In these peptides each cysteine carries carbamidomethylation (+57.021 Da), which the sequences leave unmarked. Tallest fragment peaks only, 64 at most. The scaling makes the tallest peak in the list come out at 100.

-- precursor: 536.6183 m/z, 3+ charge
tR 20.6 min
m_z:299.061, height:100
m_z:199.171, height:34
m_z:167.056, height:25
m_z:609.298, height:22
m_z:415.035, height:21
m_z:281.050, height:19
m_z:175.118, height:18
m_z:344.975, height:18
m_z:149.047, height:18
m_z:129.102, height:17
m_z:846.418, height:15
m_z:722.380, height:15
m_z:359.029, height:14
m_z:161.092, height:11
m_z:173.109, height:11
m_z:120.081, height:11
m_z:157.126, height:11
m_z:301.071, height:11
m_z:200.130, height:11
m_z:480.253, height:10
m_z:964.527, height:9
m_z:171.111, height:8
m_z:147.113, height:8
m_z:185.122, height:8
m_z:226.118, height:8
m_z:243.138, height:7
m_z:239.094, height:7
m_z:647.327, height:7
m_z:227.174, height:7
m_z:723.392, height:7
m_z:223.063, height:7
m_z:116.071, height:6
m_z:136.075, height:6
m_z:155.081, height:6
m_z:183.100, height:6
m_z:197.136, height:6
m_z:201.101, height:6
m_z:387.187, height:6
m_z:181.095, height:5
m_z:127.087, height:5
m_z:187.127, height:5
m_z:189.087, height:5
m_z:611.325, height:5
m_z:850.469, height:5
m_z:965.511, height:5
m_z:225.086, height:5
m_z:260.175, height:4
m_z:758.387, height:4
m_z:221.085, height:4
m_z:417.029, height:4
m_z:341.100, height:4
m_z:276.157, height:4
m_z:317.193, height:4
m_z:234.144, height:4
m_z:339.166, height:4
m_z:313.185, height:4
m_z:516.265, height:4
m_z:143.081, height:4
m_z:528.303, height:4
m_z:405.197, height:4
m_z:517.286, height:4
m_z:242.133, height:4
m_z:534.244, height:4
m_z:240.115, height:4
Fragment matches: y1+ +R at 175.118, y3+ +AA at 317.193, y4+ +Y at 480.253, y5+ +E at 609.298, y6+ +I at 722.380, y7+ +K at 850.469, y8+ +N at 964.527, y11++ +ASV at 611.325, b2+ +TS at 189.087, b4+ +PT at 387.187, a2+ at 161.092, immonium Y at 136.075
Proposed sequence: TSPTASVNKIEYAAR
Confidence: 0.99
PTMs: none
Formula: C69H114N20O24
Calculated monoisotopic mass: 1606.8315 Da
Bond coverage: 9 of 14
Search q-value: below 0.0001
Protein: Soluble lamin-associated protein of 75 kDa (Fam169a, Q5XG69)
Taxon: Mus musculus
Residues whose order the peaks leave open: T1-S2, P3-T4, A5-V7

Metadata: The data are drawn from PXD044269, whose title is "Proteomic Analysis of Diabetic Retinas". Origin (species): Mus musculus. Experimental condition: strain: C57BL/6J; material: retina; extract: global proteome (no glycan enrichment). Protease: trypsin. MS used: LTQ Orbitrap Velos.